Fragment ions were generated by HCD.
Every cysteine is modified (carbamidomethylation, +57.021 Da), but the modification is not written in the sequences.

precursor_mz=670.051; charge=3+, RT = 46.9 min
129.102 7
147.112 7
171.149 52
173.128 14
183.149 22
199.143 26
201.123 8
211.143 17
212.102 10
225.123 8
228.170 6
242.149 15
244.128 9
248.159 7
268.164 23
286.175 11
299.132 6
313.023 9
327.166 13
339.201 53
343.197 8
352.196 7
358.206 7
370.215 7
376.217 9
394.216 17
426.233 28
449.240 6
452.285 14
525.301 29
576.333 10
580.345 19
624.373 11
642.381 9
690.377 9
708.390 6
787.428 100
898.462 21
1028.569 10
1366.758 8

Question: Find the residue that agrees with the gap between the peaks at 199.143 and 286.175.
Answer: gap=87.032; residue=serine (S); residue mass=87.032

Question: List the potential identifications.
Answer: VVSISGVPLQLQPNSIQTK
Certainty: high

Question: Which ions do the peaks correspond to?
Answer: 147.11 (y1), 248.16 (y2), 376.22 (y3), 576.33 (y5), 690.38 (y6), 787.43 (y7), 394.22 (y7^2), 1028.57 (y9), 1366.76 (y12), 199.14 (b2), 286.18 (b3), 642.38 (b7), 129.10 (y1-18), 358.21 (y3-18), 898.46 (y8-17), 449.24 (y8-18^2), 268.16 (b3-18), 525.30 (b6-18), 624.37 (b7-18), 171.15 (a2), 173.13 (internal-SI-28), 183.15 (internal-PL-28), 201.12 (internal-SI), 211.14 (internal-PL), 212.10 (internal-PN), 242.15 (internal-LQ), 244.13 (internal-SGV), 299.13 (internal-PNS), 339.20 (internal-PLQ), 343.20 (internal-IQT), 452.29 (internal-PLQL), 580.35 (internal-PLQLQ)

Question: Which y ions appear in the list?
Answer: y1, y2, y3, y5, y6, y7, y9 and y12.

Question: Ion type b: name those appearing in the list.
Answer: b2, b3 and b7.

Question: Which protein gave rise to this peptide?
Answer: Natural killer cell receptor 2B4 (CD244, Q9BZW8), residues 29 to 47.